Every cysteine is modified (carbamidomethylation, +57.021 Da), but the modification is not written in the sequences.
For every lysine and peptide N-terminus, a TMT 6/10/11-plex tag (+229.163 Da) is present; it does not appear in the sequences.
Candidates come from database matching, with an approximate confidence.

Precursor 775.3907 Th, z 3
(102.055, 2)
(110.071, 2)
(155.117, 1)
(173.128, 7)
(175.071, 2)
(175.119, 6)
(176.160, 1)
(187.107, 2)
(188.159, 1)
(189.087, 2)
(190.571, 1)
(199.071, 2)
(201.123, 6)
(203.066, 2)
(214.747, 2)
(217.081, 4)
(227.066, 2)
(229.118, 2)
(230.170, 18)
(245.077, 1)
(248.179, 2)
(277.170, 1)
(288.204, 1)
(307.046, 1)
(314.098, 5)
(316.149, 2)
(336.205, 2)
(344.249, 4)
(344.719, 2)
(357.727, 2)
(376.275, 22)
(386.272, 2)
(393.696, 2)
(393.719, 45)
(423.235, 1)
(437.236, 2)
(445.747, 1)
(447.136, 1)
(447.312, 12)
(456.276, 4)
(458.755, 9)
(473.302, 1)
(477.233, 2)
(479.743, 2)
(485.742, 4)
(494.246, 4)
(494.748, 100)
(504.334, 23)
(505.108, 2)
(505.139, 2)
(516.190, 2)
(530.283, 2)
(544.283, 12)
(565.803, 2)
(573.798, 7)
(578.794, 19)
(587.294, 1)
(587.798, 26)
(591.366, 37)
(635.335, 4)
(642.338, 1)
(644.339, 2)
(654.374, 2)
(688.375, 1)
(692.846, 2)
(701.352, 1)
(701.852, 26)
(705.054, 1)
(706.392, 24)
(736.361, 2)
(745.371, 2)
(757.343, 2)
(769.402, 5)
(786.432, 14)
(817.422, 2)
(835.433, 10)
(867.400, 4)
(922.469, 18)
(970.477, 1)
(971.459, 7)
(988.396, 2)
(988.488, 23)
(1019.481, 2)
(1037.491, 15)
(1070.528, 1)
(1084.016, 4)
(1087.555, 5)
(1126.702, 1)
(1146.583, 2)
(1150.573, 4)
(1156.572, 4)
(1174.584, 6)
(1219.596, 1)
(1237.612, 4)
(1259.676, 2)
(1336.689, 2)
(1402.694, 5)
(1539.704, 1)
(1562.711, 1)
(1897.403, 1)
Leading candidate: RSPTDSDVSLDSEDSGAK
Est. probability: 99%
Modified residues: only the fixed ones
Molecular formula: C89[13C]8H160N24[15N]2O39
Calculated mass: 2323.1545 Da
Matched intensity: 86%
Bonds covered: 16 of 17
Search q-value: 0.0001
Protein: Isoform 2 of Synaptopodin (SYNPO, Q8N3V7-2)
Protein positions: 853-870
Organism: Homo sapiens
Measured neutral mass: 2323.150 Da
Peaks accounted for: y1 376.275 | y2 447.312 | y3 504.334 | y4 591.366 | y5 706.392 | y6 835.433 | y7 922.469 | y8 1037.491 | y9 1150.573 | y10 1237.612 | y11 1336.689 | b1 386.272 | b2 473.302 | b4^2 336.205 | b5 786.432 | b5^2 393.719 | b6^2 437.236 | b7 988.488 | b7^2 494.748 | b8 1087.555 | b8^2 544.283 | b9 1174.584 | b9^2 587.798 | b10^2 644.339 | b11 1402.694 | b11^2 701.852 | b12^2 745.371 | b14^2 867.400 | y5-H2O 688.375 | y6-H2O 817.422 | y8-H2O 1019.481 | y10-H2O 1219.596 | b2-NH3 456.276 | b3-NH3^2 277.170 | b4-NH3 654.374 | b7-H2O 970.477 | b7-NH3 971.459 | b7-H2O^2 485.742 | b8-NH3 1070.528 | b9-H2O 1156.572 | b9-H2O^2 578.794 | b10-H2O^2 635.335 | b11-H2O^2 692.846 | b12-H2O^2 736.361 | internal SL-CO 173.128 | internal DS-CO 175.071 | internal VS 187.107 | internal TD-CO 189.087 | internal TD-H2O 199.071 | internal SL 201.123 | internal DS 203.066 | internal TD 217.081 | internal ED-H2O 227.066 | internal LD 229.118 | internal ED 245.077 | internal SLD 316.149 | internal DSED 447.136 | internal PTDSD 516.190 | imm(E) 102.055 | cleaved tag 230.170

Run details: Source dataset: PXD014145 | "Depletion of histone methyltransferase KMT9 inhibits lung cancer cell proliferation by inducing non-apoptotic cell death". The analysed material came from Homo sapiens. Recorded for this sample: strain: A549; material: cells; time: 3 days after transfection; medium: DMEM with 10% fetal calf serum; mixed conditions: siControl and siKMT9alpha knock-down, 4 replicates each. Proteins were digested with trypsin. MS/MS on Q Exactive, fragmentation by HCD.